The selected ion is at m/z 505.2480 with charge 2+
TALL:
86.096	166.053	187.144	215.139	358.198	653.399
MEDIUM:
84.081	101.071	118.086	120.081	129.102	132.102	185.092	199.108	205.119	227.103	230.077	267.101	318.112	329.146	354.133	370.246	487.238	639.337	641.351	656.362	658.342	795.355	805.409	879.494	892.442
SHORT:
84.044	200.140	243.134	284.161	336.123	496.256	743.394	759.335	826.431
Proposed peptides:
* TLVDNISTM[Oxidation] [99%]
Modifications: oxidation on M9; Elemental formula: C41H72N10O17S; Calculated monoisotopic mass: 1008.4798 Da; Precursor mass error: +1.7 ppm; Bonds covered: 4 of 8; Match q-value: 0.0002; Protein match: Acyl-coenzyme A thioesterase 13 (ACOT13, Q9NPJ3); Location: 62-70; Species: Homo sapiens; Observed mass: 1008.481 Da
Ion assignments: y1 (166.05); y2 (267.10); y3 (354.13); y7 (795.36); b2 (215.14); b6 (656.36); b7 (743.39); y3-H2O (336.12); b6-NH3 (639.34); b8-H2O (826.43); a2 (187.14); internal DN (230.08); internal VDN (329.15); L/I immonium (86.10)
Likely co-fragmented peptide: KIQPSVPEL (2+, m/z 505.80): y1 (132.10); y3 (358.20); b3 (370.25); y6 (641.35); b6 (653.40); b8 (879.49)

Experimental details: Sample species: Homo sapiens. Protease treatment was omitted before the peptides were measured. The measurements used Orbitrap Fusion as the mass spectrometer and HCD for fragmentation.